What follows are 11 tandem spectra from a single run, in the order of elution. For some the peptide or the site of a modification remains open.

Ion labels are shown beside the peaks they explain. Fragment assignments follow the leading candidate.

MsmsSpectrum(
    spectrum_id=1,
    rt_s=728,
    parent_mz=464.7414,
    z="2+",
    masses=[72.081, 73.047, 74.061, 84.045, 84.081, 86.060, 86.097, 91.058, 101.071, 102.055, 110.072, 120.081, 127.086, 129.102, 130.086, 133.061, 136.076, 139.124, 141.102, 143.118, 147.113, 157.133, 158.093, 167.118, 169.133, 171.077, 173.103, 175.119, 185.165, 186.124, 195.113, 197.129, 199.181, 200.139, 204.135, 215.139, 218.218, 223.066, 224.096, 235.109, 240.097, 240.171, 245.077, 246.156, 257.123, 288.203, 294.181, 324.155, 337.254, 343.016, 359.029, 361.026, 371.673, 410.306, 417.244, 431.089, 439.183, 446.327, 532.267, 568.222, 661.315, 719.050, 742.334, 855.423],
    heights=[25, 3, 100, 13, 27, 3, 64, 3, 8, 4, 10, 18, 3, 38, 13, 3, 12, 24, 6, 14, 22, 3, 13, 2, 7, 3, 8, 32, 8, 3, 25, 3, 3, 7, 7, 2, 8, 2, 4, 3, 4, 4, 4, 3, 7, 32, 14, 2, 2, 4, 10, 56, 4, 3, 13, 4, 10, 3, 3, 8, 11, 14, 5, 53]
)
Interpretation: not identified

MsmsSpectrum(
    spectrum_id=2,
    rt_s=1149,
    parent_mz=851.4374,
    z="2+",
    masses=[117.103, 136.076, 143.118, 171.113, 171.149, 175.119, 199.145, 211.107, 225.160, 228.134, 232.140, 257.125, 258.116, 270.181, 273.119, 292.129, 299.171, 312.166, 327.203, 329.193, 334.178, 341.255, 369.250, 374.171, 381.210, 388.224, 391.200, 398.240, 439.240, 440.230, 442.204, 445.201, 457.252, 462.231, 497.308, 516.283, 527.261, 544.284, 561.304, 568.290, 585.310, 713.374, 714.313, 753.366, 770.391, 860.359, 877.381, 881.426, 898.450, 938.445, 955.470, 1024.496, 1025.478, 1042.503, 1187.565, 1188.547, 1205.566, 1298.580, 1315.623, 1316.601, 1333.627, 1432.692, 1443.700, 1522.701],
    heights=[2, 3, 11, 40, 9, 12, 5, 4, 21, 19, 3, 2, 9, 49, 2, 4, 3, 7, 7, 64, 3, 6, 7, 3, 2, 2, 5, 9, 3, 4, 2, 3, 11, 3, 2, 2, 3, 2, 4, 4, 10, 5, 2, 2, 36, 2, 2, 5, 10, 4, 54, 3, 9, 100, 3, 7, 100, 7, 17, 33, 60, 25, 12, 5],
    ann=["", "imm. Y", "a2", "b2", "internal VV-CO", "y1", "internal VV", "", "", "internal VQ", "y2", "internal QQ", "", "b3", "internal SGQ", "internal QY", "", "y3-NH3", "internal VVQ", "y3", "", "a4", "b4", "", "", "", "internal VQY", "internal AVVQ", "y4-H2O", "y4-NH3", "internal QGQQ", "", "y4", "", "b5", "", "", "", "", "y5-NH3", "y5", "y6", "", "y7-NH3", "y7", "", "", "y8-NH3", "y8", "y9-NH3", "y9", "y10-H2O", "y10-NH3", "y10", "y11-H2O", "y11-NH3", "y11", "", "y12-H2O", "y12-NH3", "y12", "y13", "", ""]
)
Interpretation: VAVVQYSGQGQQQPGR
Probability correct: 0.99
Alternative assignments: nothing close

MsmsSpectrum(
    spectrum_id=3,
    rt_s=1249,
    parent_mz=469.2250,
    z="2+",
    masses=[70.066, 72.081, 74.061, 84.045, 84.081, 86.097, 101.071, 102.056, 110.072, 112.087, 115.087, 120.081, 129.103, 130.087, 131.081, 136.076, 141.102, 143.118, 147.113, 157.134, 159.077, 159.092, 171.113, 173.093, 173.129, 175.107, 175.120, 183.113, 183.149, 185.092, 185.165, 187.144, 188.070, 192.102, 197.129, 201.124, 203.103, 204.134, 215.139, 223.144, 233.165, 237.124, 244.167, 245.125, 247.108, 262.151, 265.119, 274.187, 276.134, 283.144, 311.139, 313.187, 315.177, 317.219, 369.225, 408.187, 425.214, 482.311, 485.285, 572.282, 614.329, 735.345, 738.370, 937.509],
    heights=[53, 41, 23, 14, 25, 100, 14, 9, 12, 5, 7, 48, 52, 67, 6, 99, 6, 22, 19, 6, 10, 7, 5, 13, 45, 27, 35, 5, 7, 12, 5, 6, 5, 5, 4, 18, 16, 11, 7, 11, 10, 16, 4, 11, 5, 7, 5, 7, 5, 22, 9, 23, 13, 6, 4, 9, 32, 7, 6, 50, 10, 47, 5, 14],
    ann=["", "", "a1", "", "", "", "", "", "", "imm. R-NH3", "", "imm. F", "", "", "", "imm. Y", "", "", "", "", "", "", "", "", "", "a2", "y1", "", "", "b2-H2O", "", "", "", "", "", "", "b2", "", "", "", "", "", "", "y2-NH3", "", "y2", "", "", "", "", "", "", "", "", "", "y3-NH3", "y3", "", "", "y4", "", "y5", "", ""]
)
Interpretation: TTYFYSR
Probability correct: 0.99
Alternative assignments: nothing close

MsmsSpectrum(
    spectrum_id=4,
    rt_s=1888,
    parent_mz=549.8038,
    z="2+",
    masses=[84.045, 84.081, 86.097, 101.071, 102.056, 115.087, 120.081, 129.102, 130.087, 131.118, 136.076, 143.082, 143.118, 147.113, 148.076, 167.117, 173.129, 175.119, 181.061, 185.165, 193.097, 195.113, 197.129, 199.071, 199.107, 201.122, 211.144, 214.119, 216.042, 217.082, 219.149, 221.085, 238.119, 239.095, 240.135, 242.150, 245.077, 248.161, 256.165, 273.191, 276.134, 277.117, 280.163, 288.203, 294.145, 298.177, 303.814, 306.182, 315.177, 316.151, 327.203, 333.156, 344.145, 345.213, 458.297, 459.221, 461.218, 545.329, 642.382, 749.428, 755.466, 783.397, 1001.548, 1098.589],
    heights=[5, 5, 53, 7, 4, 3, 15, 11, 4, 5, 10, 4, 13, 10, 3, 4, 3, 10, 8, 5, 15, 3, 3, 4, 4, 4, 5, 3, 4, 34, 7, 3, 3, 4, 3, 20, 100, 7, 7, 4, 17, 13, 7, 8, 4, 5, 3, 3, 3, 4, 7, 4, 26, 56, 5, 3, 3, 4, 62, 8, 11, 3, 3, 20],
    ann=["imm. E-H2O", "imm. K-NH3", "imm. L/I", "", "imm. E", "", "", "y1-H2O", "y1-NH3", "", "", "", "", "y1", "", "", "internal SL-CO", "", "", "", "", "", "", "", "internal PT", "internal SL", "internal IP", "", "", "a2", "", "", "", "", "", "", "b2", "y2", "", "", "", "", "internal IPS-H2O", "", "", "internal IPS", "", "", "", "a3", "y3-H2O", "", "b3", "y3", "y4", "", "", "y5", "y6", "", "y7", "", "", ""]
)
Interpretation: DEVIPSLPTK
Probability correct: 0.99
Alternative assignments: nothing close

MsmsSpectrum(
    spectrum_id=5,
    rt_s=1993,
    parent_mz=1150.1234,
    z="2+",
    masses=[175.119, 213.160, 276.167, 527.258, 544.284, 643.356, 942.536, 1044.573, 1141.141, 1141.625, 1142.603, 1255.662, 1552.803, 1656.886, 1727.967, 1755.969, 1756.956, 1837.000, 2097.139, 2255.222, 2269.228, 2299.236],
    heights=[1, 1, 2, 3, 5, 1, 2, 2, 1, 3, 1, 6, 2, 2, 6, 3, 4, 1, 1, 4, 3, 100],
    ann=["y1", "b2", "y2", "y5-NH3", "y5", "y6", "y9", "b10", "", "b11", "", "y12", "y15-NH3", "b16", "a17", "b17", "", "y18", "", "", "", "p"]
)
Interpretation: IVYSPVAGTRPSESIVVPGNTR
Probability correct: 0.90
Alternative assignments: nothing close

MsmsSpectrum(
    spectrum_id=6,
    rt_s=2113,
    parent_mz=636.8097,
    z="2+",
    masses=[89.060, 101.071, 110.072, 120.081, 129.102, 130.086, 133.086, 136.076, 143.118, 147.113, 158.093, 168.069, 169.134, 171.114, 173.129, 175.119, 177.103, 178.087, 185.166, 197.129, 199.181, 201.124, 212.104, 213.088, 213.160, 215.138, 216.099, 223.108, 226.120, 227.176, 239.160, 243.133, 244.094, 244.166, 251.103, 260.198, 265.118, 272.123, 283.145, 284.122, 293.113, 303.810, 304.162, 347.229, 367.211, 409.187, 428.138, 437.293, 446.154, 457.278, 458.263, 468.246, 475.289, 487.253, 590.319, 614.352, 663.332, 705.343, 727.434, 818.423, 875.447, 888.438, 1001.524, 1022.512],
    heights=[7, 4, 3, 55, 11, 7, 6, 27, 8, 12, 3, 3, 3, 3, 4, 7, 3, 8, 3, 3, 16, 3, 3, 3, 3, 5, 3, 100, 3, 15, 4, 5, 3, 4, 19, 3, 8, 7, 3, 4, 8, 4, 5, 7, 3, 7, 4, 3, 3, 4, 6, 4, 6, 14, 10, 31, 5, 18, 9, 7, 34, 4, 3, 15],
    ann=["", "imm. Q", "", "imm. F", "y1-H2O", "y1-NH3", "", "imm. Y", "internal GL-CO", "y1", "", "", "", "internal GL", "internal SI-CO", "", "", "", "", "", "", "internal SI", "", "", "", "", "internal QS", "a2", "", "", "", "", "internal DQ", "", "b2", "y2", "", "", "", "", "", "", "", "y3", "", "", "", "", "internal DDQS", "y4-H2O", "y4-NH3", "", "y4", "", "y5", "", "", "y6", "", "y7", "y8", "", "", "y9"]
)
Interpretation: SYFGLDDQSIK
Probability correct: 0.99
Alternative assignments: nothing close

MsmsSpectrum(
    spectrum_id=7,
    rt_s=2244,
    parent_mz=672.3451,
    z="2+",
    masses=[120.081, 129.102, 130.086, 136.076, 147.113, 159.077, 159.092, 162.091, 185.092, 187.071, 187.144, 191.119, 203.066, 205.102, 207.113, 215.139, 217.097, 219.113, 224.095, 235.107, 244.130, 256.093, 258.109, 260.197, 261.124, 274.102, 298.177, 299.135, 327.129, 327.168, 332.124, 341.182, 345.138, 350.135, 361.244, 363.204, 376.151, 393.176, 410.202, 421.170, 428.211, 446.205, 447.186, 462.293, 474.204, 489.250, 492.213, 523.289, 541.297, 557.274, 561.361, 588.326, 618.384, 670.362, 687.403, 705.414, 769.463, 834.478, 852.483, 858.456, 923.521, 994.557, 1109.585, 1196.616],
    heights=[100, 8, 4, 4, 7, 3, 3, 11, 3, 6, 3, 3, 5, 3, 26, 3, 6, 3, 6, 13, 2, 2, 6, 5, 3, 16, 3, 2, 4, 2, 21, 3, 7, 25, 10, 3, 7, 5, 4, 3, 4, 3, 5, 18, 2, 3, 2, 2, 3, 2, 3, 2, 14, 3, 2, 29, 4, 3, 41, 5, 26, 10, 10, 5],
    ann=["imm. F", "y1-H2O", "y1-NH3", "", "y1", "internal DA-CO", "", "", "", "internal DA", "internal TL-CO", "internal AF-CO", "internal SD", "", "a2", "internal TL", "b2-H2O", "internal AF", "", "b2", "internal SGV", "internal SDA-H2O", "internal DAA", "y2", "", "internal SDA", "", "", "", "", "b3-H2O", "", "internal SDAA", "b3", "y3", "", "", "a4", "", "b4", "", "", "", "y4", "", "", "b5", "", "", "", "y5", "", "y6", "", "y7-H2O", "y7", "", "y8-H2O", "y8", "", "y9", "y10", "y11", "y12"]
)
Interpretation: FSDAAFSGVTTLK
Probability correct: 0.99
Alternative assignments: nothing close

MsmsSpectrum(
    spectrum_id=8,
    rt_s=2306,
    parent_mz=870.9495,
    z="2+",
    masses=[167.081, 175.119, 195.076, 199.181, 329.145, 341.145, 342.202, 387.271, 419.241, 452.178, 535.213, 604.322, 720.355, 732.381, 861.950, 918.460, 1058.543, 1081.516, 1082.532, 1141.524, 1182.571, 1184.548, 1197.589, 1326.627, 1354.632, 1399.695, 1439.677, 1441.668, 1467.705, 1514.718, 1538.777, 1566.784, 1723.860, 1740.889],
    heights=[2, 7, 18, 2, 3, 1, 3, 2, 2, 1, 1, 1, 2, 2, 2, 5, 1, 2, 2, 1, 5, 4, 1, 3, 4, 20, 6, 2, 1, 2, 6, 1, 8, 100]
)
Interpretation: unknown

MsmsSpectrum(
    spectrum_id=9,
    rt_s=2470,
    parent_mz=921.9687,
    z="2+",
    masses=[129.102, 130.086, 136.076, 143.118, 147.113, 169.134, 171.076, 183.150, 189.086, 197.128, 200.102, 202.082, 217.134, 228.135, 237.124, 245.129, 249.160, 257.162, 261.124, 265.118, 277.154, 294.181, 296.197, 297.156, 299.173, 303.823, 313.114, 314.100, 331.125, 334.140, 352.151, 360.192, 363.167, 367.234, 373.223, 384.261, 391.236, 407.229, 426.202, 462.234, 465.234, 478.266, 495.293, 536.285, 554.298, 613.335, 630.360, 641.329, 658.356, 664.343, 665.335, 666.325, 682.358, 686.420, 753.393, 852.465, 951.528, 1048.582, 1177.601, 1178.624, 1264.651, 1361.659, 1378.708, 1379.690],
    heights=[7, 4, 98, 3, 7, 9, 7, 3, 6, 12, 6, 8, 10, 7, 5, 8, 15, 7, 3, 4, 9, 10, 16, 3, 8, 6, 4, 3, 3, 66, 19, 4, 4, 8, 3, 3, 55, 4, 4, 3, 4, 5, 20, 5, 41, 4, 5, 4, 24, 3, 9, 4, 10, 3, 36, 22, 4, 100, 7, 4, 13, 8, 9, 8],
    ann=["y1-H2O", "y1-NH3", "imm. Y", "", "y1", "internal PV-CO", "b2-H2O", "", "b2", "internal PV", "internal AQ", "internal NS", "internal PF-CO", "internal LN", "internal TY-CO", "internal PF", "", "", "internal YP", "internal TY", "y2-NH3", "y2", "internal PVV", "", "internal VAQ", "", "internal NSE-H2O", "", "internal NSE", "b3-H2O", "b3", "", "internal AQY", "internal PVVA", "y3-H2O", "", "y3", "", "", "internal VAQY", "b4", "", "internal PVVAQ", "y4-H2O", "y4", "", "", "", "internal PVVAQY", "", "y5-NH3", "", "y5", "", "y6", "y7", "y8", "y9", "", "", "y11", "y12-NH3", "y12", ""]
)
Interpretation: STYLNSEPVVAQYPFK
Probability correct: 0.99
Alternative assignments: nothing close

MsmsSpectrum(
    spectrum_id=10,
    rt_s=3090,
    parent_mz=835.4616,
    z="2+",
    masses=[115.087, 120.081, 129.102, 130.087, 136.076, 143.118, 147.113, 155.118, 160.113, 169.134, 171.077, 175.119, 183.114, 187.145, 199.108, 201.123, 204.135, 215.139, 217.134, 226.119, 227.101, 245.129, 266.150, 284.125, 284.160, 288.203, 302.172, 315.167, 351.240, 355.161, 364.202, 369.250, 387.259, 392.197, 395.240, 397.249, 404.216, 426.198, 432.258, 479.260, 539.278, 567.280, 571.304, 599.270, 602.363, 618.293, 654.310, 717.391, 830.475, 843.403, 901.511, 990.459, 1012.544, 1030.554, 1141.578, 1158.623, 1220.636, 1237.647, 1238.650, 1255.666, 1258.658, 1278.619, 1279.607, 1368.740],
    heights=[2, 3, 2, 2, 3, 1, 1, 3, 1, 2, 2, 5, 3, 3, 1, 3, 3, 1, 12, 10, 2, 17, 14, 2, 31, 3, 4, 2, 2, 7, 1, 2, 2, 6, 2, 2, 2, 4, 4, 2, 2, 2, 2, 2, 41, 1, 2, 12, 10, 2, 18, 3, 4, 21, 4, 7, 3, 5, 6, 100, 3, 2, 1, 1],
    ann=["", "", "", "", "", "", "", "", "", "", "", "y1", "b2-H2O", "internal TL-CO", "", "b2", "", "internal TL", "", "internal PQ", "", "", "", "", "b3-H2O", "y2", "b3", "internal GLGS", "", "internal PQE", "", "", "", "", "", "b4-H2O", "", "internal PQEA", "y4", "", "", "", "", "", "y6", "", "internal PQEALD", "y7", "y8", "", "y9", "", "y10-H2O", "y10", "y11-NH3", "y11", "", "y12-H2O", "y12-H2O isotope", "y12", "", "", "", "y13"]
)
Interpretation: LSTLPQEALDGLGSLR
Probability correct: 0.99
Alternative assignments: nothing close

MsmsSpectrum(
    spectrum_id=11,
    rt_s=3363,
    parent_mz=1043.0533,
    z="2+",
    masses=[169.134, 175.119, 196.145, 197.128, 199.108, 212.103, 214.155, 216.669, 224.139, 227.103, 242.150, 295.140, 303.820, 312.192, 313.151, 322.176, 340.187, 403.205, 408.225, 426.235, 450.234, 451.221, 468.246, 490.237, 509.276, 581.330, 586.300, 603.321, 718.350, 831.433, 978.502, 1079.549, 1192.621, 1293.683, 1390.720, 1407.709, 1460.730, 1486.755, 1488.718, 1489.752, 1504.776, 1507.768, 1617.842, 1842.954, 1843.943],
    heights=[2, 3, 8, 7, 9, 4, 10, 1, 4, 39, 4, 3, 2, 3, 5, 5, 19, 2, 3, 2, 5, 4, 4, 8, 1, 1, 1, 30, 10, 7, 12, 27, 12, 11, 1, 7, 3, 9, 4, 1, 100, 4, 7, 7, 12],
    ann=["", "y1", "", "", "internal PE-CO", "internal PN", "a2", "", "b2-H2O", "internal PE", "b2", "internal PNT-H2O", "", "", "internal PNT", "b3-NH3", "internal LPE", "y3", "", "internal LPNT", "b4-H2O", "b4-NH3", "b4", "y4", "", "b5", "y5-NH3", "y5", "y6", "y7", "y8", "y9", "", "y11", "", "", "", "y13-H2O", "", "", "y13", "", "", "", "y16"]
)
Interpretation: QLPELPNTLTFIDISNNR
Probability correct: 0.99
Alternative assignments: nothing close

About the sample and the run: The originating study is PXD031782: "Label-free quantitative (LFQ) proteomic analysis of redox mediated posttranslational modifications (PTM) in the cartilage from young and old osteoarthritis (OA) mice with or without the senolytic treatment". Sample species: Mus musculus. The study asks whether intra-articular senolytic treatment (UBX0101, a p53/MDM2 interaction inhibitor) changes oxidative post-translational modifications (advanced glycation and lipoxidation end products) and protein abundance in knee joint cartilage of young and aged mice with surgically induced osteoarthritis. Young (10 week) and aged (19 month) male mice received anterior cruciate ligament transection and then vehicle or UBX0101 injections, and cartilage proteins were analysed by label-free proteomics. The sample: strain: C57BL/6; material: knee joint cartilage; health: osteoarthritis (anterior cruciate ligament transection). Protein digestion was performed with trypsin. The instrument in this experiment was Q Exactive HF.